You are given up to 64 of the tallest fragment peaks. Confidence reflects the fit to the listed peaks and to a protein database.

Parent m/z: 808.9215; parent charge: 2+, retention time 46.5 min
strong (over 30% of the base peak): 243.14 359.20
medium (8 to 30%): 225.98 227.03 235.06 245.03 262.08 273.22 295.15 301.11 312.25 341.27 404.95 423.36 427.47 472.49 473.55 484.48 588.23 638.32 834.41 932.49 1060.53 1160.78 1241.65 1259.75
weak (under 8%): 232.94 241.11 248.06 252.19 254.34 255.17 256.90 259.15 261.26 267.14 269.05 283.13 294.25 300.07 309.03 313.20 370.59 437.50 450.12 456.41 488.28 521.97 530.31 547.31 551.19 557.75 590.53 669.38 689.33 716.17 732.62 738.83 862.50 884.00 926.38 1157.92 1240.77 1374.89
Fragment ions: 262.08 y2+ | 359.20 y3+ | 932.49 y8+ | 1060.53 y9+ | 243.14 b2+ | 245.03 y2-NH3+ | 341.27 y3-H2O+ | 225.98 b2-NH3+ | 312.25 b3-H2O+ | 1240.77 b11-H2O+ | 1241.65 b11-NH3+
Call: NQSQVQVDFVLPDK - probable, 90%
Mass error: +4.9 ppm; Matched intensity: 37%; Source protein: Actin-like 11 (Actl11, Q9D5V1); Protein positions: 1070-1083; Taxon: Mus musculus; Observed mass: 1615.828 Da; Order not fixed by the main ion series: N1-Q2, S3-V5, V7-L11, D13-K14

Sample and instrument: The biological source of the sample is Mus musculus. The study asks how loss of protamine 2 causes secondary sperm defects in mice. Epididymal sperm proteomes of Prm2-deficient, heterozygous and wild-type males were compared by label-free quantitative proteomics. enzyme=trypsin. Spectra from LTQ Orbitrap Elite, fragmentation method CID. Fragment masses are of low resolution, good to about 0.5 m/z.